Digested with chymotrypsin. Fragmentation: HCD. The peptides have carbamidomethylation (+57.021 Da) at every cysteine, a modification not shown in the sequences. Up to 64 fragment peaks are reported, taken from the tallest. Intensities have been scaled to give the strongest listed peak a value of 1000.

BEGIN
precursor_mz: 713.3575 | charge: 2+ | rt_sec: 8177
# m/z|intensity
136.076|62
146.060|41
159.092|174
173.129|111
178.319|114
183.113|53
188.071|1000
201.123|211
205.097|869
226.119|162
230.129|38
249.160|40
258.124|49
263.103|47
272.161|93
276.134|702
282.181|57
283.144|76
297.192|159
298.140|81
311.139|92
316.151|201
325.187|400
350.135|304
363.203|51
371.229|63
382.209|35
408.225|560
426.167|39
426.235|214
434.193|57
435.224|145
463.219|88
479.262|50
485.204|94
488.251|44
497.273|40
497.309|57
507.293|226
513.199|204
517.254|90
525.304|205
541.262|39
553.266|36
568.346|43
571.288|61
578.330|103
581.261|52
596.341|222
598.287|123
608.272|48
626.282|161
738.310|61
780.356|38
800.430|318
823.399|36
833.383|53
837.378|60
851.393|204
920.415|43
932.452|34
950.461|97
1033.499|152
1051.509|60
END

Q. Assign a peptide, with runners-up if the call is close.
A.
* ISDFYPGAVTVAW (0.99)

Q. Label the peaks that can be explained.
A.
mz,ion
205.097,y1
276.134,y2
325.187,int PGAV
800.430,y8
350.135,int SDF
426.235,int PGAVT
201.123,b2
525.304,int PGAVTV
851.393,b8
513.199,int SDFY
316.151,b3
159.092,Imm-W
226.119,int PGA
626.282,b5
1033.499,b10-H2O
435.224,a4
598.287,a5
173.129,a2
950.461,b9
272.161,int AVT
463.219,b4
298.140,b3-H2O
371.229,int AVTV
136.076,Imm-Y
1051.509,b10
183.113,b2-H2O
833.383,b8-H2O
258.124,y2-H2O
608.272,b5-H2O
426.167,int DFY
780.356,b7
823.399,a8
932.452,b9-H2O

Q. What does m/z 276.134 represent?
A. For m/z 276.134, the assignment is y2: the last 2 residues (AW), charge 1+.